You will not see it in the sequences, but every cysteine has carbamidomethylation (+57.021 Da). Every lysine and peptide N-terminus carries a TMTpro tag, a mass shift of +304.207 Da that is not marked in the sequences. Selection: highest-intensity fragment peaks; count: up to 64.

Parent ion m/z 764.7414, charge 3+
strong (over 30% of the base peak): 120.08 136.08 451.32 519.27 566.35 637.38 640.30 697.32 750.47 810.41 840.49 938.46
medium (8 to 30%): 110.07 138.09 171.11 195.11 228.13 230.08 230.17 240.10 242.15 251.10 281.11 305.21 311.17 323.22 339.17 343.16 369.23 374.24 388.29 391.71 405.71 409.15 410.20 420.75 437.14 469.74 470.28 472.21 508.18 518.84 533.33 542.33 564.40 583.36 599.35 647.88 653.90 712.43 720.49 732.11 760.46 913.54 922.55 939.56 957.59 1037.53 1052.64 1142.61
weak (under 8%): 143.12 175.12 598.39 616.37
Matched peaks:
y1+ +K 451.32
y2+ +D 566.35
y3+ +A 637.38
y4+ +L 750.47
y5+ +Y 913.54
y7+ +ND 1142.61
b1+ +S[+79.9663] 472.21
b3+ +PA 640.30
b4+ +G 697.32
b5+ +L 810.41
b6+ +Q 938.46
b7+ +V 1037.53
b3-H3PO4+ 542.33
b4-H3PO4+ 599.35
b5-H3PO4+ 712.43
b6-H3PO4+ 840.49
b7-H3PO4+ 939.56
b8-H3PO4+ 1052.64
internal GL-CO 143.12
internal GL 171.11
internal QV 228.13
internal ND 230.08
internal LQ 242.15
internal LND 343.16
immonium Y 136.08
whole tag 305.21
First choice: S[+79.9663]PAGLQVLNDYLADK
Confidence: 0.99
Formula: C87[13C]14H165N20[15N]4O33P | Error: -1.6 ppm | Bonds covered: 12 of 14 | Residues the ladder does not order: P2-A3, N9-D10

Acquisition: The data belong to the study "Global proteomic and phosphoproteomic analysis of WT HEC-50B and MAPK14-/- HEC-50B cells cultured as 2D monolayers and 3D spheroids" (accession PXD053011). The sample was obtained from Homo sapiens. The study asks how 3D spheroid culture, which mimics malignant peritoneal effusion, changes the proteome and phosphoproteome of high grade endometrial carcinoma cells, and whether the kinase MAPK14 (p38a) is needed for these changes. Wild type and MAPK14 knockout HEC-50B cells were grown as 2D monolayers or 3D spheroids for 12 days in biological triplicate, then TMTpro 16plex labelled and pooled. These runs are the phosphopeptide-enriched fractions of the pooled plex. The sample: strain: HEC-50B; material: cells; time: 12 days culture; extract: phosphopeptides (Fe-NTA enrichment); mixed conditions: wild type and MAPK14 knockout, 2D monolayer and 3D spheroid; fraction: 1. The protease used was trypsin. Note that the data were acquired on Orbitrap Exploris 480 with HCD fragmentation.